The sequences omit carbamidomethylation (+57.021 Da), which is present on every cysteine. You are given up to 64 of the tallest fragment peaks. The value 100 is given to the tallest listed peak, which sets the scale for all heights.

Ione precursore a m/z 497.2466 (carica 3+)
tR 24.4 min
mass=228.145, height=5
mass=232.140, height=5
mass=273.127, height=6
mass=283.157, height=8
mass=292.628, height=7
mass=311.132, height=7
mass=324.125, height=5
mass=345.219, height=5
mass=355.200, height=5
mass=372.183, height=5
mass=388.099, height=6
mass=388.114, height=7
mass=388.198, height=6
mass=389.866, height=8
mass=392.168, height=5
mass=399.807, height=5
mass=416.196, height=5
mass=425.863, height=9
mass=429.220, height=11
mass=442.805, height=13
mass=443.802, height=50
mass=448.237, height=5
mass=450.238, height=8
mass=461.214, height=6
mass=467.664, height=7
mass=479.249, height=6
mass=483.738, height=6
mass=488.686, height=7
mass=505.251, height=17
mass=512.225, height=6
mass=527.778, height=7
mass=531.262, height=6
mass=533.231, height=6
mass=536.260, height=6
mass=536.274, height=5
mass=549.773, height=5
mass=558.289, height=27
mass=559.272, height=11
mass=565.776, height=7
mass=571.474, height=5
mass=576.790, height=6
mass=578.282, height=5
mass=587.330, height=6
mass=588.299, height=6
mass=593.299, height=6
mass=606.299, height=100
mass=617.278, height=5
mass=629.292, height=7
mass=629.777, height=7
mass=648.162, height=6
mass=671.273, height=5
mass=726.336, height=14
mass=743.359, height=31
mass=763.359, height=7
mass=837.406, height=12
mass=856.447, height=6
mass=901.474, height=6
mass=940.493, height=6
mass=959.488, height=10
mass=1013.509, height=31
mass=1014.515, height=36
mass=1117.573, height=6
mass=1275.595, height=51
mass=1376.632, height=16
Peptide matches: {"LTCTGTLHTCLGR": 0.99}
Modifications: only the fixed ones
Formula: C60H104N20O20S2
Calculated monoisotopic mass: 1488.7177 Da
Error: +0.2 ppm
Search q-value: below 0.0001
Protein's organism: Caulobacter vibrioides
Residues the ladder does not order: G12-R13
Annotated peaks: 606.299 y(5)+ | 1275.595 y(11)+ | 1014.515 y(9)+ | 743.359 y(6)+ | 558.289 y(10)++ | 505.251 y(4)+ | 1376.632 y(12)+ | 726.336 y(6)-NH3+ | 629.292 y(11)-H2O++ | 629.777 y(11)-NH3++ | 512.225 internal-LHTC | 588.299 y(5)-H2O+ | 479.249 y(8)++ | 533.231 b(5)+ | 856.447 y(7)+ | 345.219 y(3)+ | 372.183 y(6)++ | 549.773 y(10)-NH3++ | 232.140 y(2)+

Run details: The specimen is from Caulobacter vibrioides NA1000. Protease used: trypsin. MS/MS acquired on timsTOF Pro.